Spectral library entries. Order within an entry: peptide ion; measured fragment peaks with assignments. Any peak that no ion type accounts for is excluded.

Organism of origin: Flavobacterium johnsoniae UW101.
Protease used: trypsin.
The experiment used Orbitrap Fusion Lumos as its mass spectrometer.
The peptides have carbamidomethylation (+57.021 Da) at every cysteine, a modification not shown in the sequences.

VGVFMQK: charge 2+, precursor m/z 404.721
101.070	22 immonium Q
104.052	13 immonium M
120.080	54 immonium F
129.101	55 a(2)
130.085	9 y(1)-NH3
147.112	20 y(1)
157.096	50 b(2)
219.148	20 internal VF-CO
247.143	15 internal VF
251.120	29 internal FM-CO
256.165	8 b(3)
257.159	47 y(2)-H2O
258.143	87 y(2)-NH3
260.105	30 internal MQ
275.170	49 y(2)
279.115	25 internal FM
304.164	78 internal GVF
407.173	18 internal FMQ
435.204	12 internal GVFM
536.252	8 y(4)-NH3
553.277	87 y(4)
652.345	24 y(5)
692.338	5 y(6)-NH3
709.366	100 y(6)
Conf.: almost certain

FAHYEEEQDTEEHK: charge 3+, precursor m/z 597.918
147.112	18 y(1)
191.117	17 a(2)
209.102	17 internal AH
266.159	22 y(2)-H2O
267.107	11 internal EH
284.170	48 y(2)
293.111	11 internal YE
301.128	27 internal HY
322.154	18 y(5)++
338.159	11 b(3)-H2O
356.170	59 b(3)
395.202	16 y(3)-H2O
413.212	21 y(3)
430.169	15 internal HYE
435.184	21 y(7)-NH3++
453.683	11 b(7)++
491.237	13 a(4)
501.208	11 internal AHYE
519.231	17 b(4)
524.243	12 y(4)-H2O
542.253	29 y(4)
559.211	18 internal HYEE
625.290	13 y(5)-H2O
643.301	60 y(5)
648.274	48 b(5)
740.314	20 y(6)-H2O
749.319	12 a(6)
758.326	100 y(6)
777.315	63 b(6)
869.359	41 y(7)-NH3
886.382	16 y(7)
888.351	12 b(7)-H2O
906.357	44 b(7)
Conf.: almost certain

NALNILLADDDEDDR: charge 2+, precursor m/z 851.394
158.091	36 a(2)
175.117	52 y(1)
186.086	38 b(2)
200.138	12 internal LN-CO
228.132	31 internal LN
271.175	6 a(3)
281.159	9 b(3)-H2O
282.143	16 b(3)-NH3
290.144	62 y(2)
299.169	60 b(3)
341.216	15 internal LNI
396.185	12 b(4)-NH3
405.170	8 y(3)
412.254	7 internal ALNI
413.211	33 b(4)
498.301	5 a(5)
509.268	11 b(5)-NH3
526.295	23 b(5)
534.212	36 y(4)
622.352	6 b(6)-NH3
649.239	39 y(5)
764.264	47 y(6)
879.291	30 y(7)
950.327	71 y(8)
1063.410	81 y(9)
1176.493	100 y(10)
1289.577	23 y(11)
1386.595	8 y(12)-NH3
1403.618	34 y(12)
1516.698	6 y(13)
Conf.: almost certain

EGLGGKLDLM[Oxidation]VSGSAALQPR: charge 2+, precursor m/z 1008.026
175.118	15 y(1)
186.123	30 internal GK
187.070	21 b(2)
243.144	29 internal GGK
255.144	17 y(2)-NH3
272.170	35 y(2)
282.143	10 b(3)-H2O
300.153	9 b(3)
356.228	10 internal LGGK
396.186	15 b(5)-H2O
400.228	15 y(3)
513.308	10 y(4)
542.288	12 b(6)
584.343	20 y(5)
637.363	29 b(7)-H2O
655.380	30 b(7)
742.416	8 y(7)
752.390	19 b(8)-H2O
770.400	13 b(8)
799.436	41 y(8)
886.469	89 y(9)
976.031	8 parent-CH4SO++
985.536	62 y(10)
999.520	8 parent-NH3++
1068.573	100 y(11)-CH4SO
1132.573	20 y(11)
1181.654	77 y(12)-CH4SO
1245.656	17 y(12)
1296.682	87 y(13)-CH4SO
1360.672	19 b(14)
1409.760	62 y(14)-CH4SO
1473.767	12 y(14)
1651.898	12 y(17)-CH4SO
Conf.: almost certain